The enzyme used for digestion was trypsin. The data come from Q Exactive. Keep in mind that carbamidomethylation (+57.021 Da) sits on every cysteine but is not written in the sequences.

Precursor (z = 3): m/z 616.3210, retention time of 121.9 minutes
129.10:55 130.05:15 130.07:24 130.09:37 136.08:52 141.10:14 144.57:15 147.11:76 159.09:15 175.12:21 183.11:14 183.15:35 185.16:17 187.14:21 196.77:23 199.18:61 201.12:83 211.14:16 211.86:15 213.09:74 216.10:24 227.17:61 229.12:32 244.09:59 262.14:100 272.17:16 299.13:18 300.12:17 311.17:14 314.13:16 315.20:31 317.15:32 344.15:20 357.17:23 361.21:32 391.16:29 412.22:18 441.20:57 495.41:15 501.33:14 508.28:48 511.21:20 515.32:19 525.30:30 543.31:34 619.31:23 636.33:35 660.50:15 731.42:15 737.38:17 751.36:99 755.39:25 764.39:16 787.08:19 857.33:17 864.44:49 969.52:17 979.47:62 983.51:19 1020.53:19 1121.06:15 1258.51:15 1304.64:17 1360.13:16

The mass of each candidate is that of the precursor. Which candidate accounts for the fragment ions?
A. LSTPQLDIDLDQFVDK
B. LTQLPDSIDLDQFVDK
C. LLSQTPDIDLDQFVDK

Option C, LLSQTPDIDLDQFVDK. b and y ions matched to peaks: 11 for A, 10 for B and 13 for C.

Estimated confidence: 99%
Peak annotations:
* 147.11 = y1
* 262.14 = y2
* 361.21 = y3
* 508.28 = y4
* 636.33 = y5
* 751.36 = y6
* 864.44 = y7
* 979.47 = y8
* 1304.64 = y11
* 227.17 = b2
* 543.31 = b5
* 755.39 = b7
* 983.51 = b9
* 129.10 = y1-H2O
* 130.09 = y1-NH3
* 619.31 = y5-NH3
* 525.30 = b5-H2O
* 737.38 = b7-H2O
* 199.18 = a2
* 515.32 = a5
* 183.11 = internal-LS-H2O
* 201.12 = internal-LS
* 213.09 = internal-PD
* 216.10 = internal-SQ
* 229.12 = internal-DI
* 244.09 = internal-DQ
* 299.13 = internal-SQT-H2O
* 314.13 = internal-TPD
* 317.15 = internal-SQT
* 344.15 = internal-DID
* 357.17 = internal-LDQ
* 391.16 = internal-DQF
* 441.20 = internal-PDID